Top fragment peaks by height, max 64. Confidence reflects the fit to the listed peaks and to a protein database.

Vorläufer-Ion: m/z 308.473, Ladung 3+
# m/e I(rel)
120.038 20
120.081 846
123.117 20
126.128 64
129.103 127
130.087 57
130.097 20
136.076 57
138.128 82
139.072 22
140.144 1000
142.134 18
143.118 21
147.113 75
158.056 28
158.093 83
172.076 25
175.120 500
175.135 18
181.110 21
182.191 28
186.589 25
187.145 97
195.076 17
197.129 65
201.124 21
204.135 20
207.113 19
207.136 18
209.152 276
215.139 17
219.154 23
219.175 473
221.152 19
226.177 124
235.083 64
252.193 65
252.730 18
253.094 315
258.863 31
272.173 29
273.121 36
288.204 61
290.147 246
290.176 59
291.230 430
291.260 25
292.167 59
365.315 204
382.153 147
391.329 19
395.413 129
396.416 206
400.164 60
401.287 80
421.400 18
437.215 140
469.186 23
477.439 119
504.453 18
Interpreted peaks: 175.120 = y1 +R | 290.147 = y2 +D | 437.215 = y3 +F | 253.094 = b2 +HD | 400.164 = b3 +F | 158.093 = y1-NH3 | 273.121 = y2-NH3 | 235.083 = b2-H2O | 382.153 = b3-H2O | 469.186 = b4-H2O | 120.081 = imm F
Peptide candidates:
- HDFSFDR | 90%
PTMs: none
Intensity explained: 35%
Bonds covered: 5 of 6
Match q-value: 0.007
Neutral mass: 922.397 Da
Stretches of unproven order: H1-D2

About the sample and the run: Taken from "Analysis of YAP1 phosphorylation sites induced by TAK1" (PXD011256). The sample is from Homo sapiens. Conditions of this sample: strain: HEK293T; material: cells; genotype: Flag-YAP with HA-TAK1 overexpression; extract: anti-Flag immunoprecipitate (YAP). For digestion, trypsin was used. Instrument: LTQ Orbitrap Elite; fragmentation: HCD.